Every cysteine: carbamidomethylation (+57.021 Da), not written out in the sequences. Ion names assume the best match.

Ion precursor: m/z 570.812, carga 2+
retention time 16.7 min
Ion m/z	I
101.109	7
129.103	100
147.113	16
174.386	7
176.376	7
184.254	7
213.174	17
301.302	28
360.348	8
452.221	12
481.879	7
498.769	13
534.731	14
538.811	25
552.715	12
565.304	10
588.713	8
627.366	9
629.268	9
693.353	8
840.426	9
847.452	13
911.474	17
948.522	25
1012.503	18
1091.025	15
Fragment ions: a1 (101.11) | y1-H2O (129.10) | y1 (147.11) | y4 (452.22) | precursor-CH4SO^2 (538.81) | y5 (565.30) | y6 (693.35) | y7 (840.43) | y8 (911.47) | y9-CH4SO (948.52) | y9 (1012.50)
Plausible peptides: {"KTAFQISM(+15.99)AK": "99%"}
Mods: oxidation on M8
Elemental formula: C50H85N13O15S
Calculated mass: 1139.6009 Da
Share of listed intensity explained: 59%
Bonds covered: 7 of 9
Protein match: Cartilage intermediate layer protein 1 (CILP, O75339)
Protein positions: 871-880
Organism: Homo sapiens
Measured neutral mass: 1139.609 Da
Stretches of unproven order: S7-A9

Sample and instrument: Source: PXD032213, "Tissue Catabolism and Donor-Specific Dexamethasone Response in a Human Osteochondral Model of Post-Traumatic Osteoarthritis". Source organism: Homo sapiens. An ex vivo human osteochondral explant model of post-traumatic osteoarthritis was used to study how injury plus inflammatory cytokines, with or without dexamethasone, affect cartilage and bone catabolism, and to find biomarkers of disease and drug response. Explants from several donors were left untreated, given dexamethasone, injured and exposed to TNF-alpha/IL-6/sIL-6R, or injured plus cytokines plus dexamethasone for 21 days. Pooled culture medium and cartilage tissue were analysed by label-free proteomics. Experimental condition: material: articular cartilage; clinical group: normal (Collins grade 0-1); treatment: no treatment; time: 21 days culture; medium: low-glucose phenol red-free DMEM. The digestion used trypsin. The instrument was Q Exactive HF-X, and the fragmentation method was HCD.